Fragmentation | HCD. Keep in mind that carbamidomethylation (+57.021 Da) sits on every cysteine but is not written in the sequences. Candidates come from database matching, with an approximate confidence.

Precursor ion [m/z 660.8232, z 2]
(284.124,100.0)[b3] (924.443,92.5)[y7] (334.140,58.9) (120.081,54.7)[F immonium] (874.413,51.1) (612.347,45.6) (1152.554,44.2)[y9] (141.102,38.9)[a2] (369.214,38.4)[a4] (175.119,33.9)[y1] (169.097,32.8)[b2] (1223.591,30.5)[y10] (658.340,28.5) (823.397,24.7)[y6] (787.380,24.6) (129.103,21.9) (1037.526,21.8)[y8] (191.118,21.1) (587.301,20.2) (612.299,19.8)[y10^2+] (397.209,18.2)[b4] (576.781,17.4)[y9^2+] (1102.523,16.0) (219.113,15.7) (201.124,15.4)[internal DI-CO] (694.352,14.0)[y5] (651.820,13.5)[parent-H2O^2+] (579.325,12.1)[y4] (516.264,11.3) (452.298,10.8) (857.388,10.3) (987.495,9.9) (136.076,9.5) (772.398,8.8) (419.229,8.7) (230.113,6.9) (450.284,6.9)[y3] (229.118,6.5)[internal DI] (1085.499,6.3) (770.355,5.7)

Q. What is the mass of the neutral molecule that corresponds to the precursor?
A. 1319.632 Da. Working: subtract the proton mass 1.00728 from the m/z, then multiply by 2.

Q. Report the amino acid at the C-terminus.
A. Arginine (R)

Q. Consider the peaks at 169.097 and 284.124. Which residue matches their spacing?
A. The match is aspartate (D): gap 115.027, residue mass 115.027.

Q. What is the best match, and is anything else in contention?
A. PADITEDEFKR 99%

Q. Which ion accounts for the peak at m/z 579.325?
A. For m/z 579.325, the assignment is y4: the last 4 residues (EFKR), charge 1+.

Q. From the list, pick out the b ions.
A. b2, b3 and b4.

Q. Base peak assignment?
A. m/z 284.124: b3, the first 3 residues (PAD), charge 1+.